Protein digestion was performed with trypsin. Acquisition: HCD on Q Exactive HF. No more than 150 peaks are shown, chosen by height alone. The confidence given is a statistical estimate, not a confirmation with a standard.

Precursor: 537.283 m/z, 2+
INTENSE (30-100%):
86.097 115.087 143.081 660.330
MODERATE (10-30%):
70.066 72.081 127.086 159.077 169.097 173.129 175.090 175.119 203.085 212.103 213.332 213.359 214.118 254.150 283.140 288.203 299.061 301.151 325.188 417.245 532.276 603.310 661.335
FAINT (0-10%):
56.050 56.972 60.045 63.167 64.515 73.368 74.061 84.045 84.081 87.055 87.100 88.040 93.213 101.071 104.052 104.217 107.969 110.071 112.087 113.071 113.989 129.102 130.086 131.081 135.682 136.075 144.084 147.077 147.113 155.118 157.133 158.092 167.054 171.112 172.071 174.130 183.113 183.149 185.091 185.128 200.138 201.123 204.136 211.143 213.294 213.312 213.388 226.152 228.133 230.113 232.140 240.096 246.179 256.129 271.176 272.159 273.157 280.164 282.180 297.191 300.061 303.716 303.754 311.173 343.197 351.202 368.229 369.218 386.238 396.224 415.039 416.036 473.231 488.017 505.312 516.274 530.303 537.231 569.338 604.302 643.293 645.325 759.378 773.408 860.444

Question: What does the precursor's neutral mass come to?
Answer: (m/z − 1.00728) × 2 = 1072.551 Da.

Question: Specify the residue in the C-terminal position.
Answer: Arginine (R)

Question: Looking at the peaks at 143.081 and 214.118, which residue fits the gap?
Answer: With a residue mass of 71.037, alanine (A) matches the gap of 71.037.

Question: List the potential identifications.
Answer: AAASLGADEIR (0.99)

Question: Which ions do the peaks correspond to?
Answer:
mz,ion
175.119,y1
288.203,y2
417.245,y3
532.276,y4
603.310,y5
660.330,y6
773.408,y7
860.444,y8
143.081,b2
214.118,b3
301.151,b4
158.092,y1-NH3
271.176,y2-NH3
283.140,b4-H2O
396.224,b5-H2O
115.087,a2
273.157,a4
131.081,internal AS-CO
159.077,internal AS
171.112,internal LG
173.129,internal SL-CO
183.113,internal SL-H2O
201.123,internal SL
212.103,internal AAS-H2O
230.113,internal AAS
254.150,internal ASL-H2O
272.159,internal ASL
343.197,internal AASL
60.045,imm(S)
84.045,imm(E-H2O)
86.097,imm(L/I)
88.040,imm(D)
112.087,imm(R-NH3)
87.100,imm(L/I) isotope
144.084,b2 isotope
174.130,internal SL-CO isotope
661.335,y6 isotope

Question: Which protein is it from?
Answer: Thiamine diphosphokinase (thiN, A0A3F3H830), residues 87 to 97.

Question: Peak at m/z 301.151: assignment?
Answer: m/z 301.151 corresponds to b4, i.e. the first 4 residues (AAAS), charge 1+.